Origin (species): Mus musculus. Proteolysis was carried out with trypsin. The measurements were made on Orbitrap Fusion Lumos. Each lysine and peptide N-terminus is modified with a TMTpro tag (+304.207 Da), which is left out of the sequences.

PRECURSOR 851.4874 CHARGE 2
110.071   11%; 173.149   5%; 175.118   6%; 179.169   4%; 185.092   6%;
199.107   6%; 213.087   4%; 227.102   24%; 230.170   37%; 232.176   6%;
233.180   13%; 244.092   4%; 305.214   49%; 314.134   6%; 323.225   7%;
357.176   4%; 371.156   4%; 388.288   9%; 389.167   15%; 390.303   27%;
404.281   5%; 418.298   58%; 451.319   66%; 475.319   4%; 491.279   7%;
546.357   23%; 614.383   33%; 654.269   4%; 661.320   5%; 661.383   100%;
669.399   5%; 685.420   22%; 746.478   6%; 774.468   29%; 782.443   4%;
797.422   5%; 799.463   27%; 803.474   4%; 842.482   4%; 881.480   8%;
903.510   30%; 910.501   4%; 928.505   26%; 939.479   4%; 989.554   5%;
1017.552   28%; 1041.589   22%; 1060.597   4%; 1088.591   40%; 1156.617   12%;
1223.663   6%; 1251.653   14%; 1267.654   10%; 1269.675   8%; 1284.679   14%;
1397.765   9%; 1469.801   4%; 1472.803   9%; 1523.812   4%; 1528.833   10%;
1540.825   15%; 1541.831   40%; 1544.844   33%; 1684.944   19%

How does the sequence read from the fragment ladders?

The precursor sits at m/z 851.4874 with charge 2+, so the neutral mass is 1700.960 Da.

y series, C-terminal residue first, counted from water plus a proton (19.018):
y1 451.319: +432.301 = K(+304.21)
y2 614.383: +163.064 = Y
y3 685.420: +71.037 = A
y4 799.463: +114.043 = N
y5 928.505: +129.042 = E
y6 1041.589: +113.084 = L/I
y7 1156.617: +115.028 = D
y8 1284.679: +128.062 = Q
Last y -> MH+ (whole peptide): 417.29 = L/I with the terminal +304.21

We read the b series from the N-terminus, starting from a proton (1.007):
b1 418.298: +417.291 = L/I with the terminal +304.21
b2 546.357: +128.059 = Q
b3 661.383: +115.026 = D
b4 774.468: +113.085 = L/I
b5 903.510: +129.042 = E
b6 1017.552: +114.042 = N
b7 1088.591: +71.039 = A
b8 1251.653: +163.062 = Y
From the last b ion to the whole peptide (MH+, less water): 432.30 = K(+304.21)

For the matched peptide, LQDIENAYK, the calculated mass is 1700.959 Da. The masses do not tell L from I, so that choice is not read from the ladders.

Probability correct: 0.99
Explained peaks:
ion	m/z
internal QD	244.092
tag ion	305.214
internal QDI	357.176
a1	390.303
b1	418.298
y1	451.319
b2	546.357
y2	614.383
b3	661.383
y3	685.420
a4	746.478
b4	774.468
y4-NH3	782.443
y4	799.463
precursor-H2O++	842.482
b5	903.510
y5-H2O	910.501
y5	928.505
a6	989.554
b6	1017.552
y6	1041.589
a7	1060.597
b7	1088.591
y7	1156.617
a8	1223.663
b8	1251.653
y8-NH3	1267.654
y8	1284.679